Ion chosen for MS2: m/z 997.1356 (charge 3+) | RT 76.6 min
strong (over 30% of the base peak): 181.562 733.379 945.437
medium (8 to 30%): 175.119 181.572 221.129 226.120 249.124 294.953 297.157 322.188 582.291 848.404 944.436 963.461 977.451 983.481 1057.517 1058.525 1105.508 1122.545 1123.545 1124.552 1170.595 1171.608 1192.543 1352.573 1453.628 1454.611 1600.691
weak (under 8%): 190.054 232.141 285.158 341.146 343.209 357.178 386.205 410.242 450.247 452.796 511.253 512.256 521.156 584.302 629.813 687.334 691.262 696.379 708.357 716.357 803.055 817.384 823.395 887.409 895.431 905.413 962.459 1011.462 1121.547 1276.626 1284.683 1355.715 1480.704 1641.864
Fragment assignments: [(175.119, "y1 +R"), (322.188, "y2 +F"), (450.247, "y3 +Q"), (733.379, "y5 +PW"), (848.404, "y6 +D"), (977.451, "y7 +E"), (1105.508, "y8 +Q"), (1192.543, "y9 +S"), (1352.573, "y10 +C[Carbamidomethyl]"), (1453.628, "y11 +T"), (1600.691, "y12 +F"), (249.124, "b2 +TF"), (708.357, "b6"), (1276.626, "b12"), (716.357, "y5-NH3"), (962.459, "b9-H2O"), (629.813, "b12-H2O^2"), (221.129, "a2"), (297.157, "internal-APQ"), (386.205, "internal-TK[Acetyl]N"), (410.242, "internal-PQAI")]
Leading candidate: TFTSTK[Acetyl]NSAPQAIFTC[Carbamidomethyl]SQEDPWQFR (confidence 99%)
Modified residues: acetylation on K6 and carbamidomethylation on C16; Calculated monoisotopic mass: 2988.3712 Da; Precursor error: +4.6 ppm; Share of listed intensity explained: 41%; Bonds covered: 14 of 24; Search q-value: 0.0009; Protein match: Serine/threonine-protein kinase PSK1 (PSK1, P31374); Location: 451-475; Residues the ladder does not order: T1-F2, T3-K6, N7-A12, P21-W22

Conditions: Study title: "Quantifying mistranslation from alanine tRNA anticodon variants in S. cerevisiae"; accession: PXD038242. Sampled organism(s): Saccharomyces cerevisiae. Sample details: material: cells; medium: medium lacking leucine and uracil. Digested with trypsin. Measured on Orbitrap Eclipse (HCD).